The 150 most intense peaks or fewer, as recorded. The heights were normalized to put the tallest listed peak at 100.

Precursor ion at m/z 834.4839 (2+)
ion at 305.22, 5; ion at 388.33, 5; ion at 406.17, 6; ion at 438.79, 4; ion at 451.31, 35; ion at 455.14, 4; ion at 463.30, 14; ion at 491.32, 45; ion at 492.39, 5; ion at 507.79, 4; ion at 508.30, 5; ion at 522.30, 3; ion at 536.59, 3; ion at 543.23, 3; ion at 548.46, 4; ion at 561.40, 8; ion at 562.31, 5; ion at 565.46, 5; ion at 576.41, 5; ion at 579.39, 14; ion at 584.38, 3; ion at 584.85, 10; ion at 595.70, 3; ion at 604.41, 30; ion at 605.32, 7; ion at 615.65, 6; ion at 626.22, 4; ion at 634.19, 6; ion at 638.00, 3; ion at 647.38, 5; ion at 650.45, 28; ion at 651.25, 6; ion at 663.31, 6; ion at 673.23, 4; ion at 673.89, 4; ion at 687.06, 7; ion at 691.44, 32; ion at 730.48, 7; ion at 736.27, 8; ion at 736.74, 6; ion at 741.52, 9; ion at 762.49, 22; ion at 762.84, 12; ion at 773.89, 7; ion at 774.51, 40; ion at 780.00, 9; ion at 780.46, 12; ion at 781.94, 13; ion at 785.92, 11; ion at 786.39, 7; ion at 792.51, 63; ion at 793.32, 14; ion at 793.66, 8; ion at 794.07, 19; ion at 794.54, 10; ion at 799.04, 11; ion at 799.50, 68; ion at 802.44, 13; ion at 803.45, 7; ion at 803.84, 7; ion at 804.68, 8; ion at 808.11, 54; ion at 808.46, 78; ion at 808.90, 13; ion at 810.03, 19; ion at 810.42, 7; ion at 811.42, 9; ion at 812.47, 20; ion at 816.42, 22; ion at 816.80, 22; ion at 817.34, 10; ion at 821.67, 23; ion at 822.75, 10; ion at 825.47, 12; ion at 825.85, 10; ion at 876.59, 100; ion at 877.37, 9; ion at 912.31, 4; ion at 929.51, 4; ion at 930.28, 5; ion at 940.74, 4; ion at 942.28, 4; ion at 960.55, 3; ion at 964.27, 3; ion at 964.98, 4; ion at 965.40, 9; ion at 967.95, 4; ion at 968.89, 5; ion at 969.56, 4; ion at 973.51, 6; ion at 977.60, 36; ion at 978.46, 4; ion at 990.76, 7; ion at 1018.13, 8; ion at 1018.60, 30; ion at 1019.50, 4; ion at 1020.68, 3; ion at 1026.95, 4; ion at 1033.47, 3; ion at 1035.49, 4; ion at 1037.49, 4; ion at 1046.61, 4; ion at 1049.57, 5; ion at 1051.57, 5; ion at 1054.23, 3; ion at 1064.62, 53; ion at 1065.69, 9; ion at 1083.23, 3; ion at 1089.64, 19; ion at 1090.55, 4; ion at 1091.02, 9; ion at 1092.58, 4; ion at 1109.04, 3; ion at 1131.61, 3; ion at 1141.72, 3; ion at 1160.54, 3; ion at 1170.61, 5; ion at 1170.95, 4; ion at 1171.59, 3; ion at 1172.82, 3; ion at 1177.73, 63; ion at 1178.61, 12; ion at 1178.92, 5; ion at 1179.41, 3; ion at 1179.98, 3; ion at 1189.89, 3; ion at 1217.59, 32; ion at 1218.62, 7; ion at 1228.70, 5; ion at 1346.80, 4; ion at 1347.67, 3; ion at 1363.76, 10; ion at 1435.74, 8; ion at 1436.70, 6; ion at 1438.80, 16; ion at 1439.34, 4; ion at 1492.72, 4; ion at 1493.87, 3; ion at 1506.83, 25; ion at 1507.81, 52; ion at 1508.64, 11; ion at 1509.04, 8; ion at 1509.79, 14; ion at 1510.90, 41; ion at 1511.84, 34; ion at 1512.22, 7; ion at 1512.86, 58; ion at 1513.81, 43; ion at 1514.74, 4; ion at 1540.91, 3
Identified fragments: {"451.31": "y1 +K(+304.21)", "579.39": "y2 +Q", "650.45": "y3 +A", "876.59": "y5 +PE", "977.60": "y6 +T", "1064.62": "y7 +S", "1177.73": "y8 +L", "491.32": "b1 +(+304.21)-W", "604.41": "b2 +L", "691.44": "b3 +S", "792.51": "b4 +T", "1018.60": "b6 +PE", "1089.64": "b7 +A", "1217.59": "b8 +Q", "561.40": "y2-H2O", "762.49": "y4-NH3", "960.55": "y6-NH3", "1046.61": "y7-H2O", "774.51": "b4-H2O", "463.30": "a1", "576.41": "a2", "825.47": "p-H2O^2", "492.39": "b1 iso1", "605.32": "b2 iso1", "651.25": "y3 iso1", "793.32": "b4 iso1", "978.46": "y6 iso1", "1019.50": "b6 iso1", "1065.69": "y7 iso1", "1090.55": "b7 iso1", "1178.61": "y8 iso1", "1218.62": "b8 iso1"}
ID: (+304.21)-WLSTPEAQK(+304.21) (secure)
Error: -0.4 ppm
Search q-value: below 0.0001
Protein match: Molybdenum ABC transporter, periplasmic molybdenum-binding protein ModA (KY5_2512c, A0A291Q6W7)
Location: 247-255
Neutral mass: 1666.953 Da
Order not fixed by the main ion series: P5-E6

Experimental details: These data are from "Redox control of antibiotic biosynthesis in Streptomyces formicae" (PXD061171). Organism: Streptomyces formicae. Sample conditions: material: whole-cell biomass; medium: SFM agar; time: 5 days growth. Digested with trypsin. The instrument was Orbitrap Eclipse, and the fragmentation method was CID. Fragments were measured at unit resolution, so match them within 0.5 m/z.